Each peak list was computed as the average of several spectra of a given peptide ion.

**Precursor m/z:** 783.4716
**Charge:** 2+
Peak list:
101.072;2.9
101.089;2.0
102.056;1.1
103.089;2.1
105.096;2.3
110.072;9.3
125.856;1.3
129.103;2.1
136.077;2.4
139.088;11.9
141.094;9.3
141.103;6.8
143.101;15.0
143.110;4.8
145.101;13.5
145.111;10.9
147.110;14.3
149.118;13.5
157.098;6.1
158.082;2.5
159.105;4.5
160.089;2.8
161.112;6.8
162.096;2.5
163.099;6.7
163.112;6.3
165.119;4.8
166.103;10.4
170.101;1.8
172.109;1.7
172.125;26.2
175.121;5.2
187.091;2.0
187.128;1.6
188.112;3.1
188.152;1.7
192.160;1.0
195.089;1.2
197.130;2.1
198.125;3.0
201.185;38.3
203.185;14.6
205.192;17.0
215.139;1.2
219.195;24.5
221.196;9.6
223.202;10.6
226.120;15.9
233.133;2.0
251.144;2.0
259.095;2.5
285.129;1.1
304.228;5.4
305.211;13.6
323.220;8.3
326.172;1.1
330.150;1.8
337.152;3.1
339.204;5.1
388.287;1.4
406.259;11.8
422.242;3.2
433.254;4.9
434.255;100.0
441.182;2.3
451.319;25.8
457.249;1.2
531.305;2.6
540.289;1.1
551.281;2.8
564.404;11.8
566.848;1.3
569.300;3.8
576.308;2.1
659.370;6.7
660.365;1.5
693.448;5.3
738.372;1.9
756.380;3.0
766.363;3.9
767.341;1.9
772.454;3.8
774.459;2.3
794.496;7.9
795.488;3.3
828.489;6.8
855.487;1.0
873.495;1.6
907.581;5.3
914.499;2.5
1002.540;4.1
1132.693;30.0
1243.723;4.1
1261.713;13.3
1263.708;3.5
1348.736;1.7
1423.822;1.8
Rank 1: (+304.21)-EPQLTELK(+304.21)
Conf.: confident
Formula: C56[13C]14H120N16[15N]2O21; Bonds covered: 7 of 7; Source protein: tRNA-modifying protein YgfZ (ygfZ, P0ADE8); Order not fixed by the main ion series: none
Marked peaks: [(434.255, "b1"), (1132.693, "y7"), (451.319, "y1"), (305.211, "whole tag"), (406.259, "a1"), (564.404, "y2"), (794.496, "y4"), (659.370, "b3"), (907.581, "y5"), (693.448, "y3"), (339.204, "int. PQL"), (1002.540, "b6"), (569.300, "int. PQLTE"), (772.454, "b4"), (795.488, "y4+i"), (101.072, "Q immonium"), (531.305, "b2"), (774.459, "p-18^2"), (873.495, "b5"), (660.365, "b3+i"), (566.848, "y7^2"), (102.056, "E immonium"), (855.487, "b5-18")]

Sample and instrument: Organism: Escherichia coli. Fragmentation used: HCD.